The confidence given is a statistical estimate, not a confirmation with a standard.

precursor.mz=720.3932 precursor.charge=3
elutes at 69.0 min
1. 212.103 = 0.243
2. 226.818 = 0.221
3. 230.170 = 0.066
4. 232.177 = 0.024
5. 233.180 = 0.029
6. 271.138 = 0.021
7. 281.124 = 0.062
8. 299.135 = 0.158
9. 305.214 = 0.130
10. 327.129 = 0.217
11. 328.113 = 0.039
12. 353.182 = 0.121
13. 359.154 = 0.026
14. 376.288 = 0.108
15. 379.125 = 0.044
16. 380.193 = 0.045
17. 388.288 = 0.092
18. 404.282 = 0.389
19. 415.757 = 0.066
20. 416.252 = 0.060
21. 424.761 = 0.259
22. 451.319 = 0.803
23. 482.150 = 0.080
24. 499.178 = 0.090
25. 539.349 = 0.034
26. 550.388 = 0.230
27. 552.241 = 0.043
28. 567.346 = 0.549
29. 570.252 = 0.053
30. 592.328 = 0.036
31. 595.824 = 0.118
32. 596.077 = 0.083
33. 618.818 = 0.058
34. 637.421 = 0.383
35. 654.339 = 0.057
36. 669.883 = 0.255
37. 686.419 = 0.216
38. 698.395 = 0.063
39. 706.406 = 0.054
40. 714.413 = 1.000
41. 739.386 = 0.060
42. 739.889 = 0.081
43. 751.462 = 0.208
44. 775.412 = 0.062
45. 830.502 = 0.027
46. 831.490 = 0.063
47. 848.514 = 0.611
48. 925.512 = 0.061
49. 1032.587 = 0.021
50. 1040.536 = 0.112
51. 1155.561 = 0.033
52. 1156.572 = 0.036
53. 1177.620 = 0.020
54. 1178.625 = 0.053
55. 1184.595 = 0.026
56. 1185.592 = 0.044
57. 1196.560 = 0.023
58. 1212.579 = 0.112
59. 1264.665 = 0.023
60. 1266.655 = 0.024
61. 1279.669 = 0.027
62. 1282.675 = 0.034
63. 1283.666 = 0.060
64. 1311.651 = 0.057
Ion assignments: [(451.319, "y1 +K[TMTpro]"), (550.388, "y2 +V"), (637.421, "y3 +S"), (751.462, "y4 +N"), (848.514, "y5 +P"), (424.761, "y5++"), (404.282, "b1 +[TMTpro]-V"), (567.346, "b2 +Y"), (714.413, "b3 +F"), (925.512, "b5 +PN"), (1040.536, "b6 +D"), (1155.561, "b7 +N[Deamidated]"), (1212.579, "b8 +G"), (1311.651, "b9 +V"), (830.502, "y5-H2O"), (831.490, "y5-NH3"), (415.757, "y5-H2O++"), (416.252, "y5-NH3++"), (376.288, "a1"), (539.349, "a2"), (686.419, "a3"), (1184.595, "a8"), (1283.666, "a9"), (212.103, "PN internal"), (281.124, "PNS-H2O internal"), (299.135, "PNS internal"), (327.129, "PND internal"), (499.178, "PNDN[Deamidated]G internal"), (305.214, "tag ion"), (1156.572, "b7 isotope")]
Rank 1: [TMTpro]-VYFPNDN[Deamidated]GVPNSVK[TMTpro]
Chance of being right: 0.99
Close rivals: none close
Elemental formula: C86[13C]14H153N19[15N]4O29 | Calculated monoisotopic mass: 2158.1556 Da | Error: +1.0 ppm | Bonds covered: 12 of 13 | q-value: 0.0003 | Protein match: N-acetyltransferase domain-containing protein (Bd0206, Q6MR88) | Position in protein: 119-132 | Species: Bdellovibrio bacteriovorus

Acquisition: Digestion was done with trypsin. Instrument used: Orbitrap Fusion Lumos.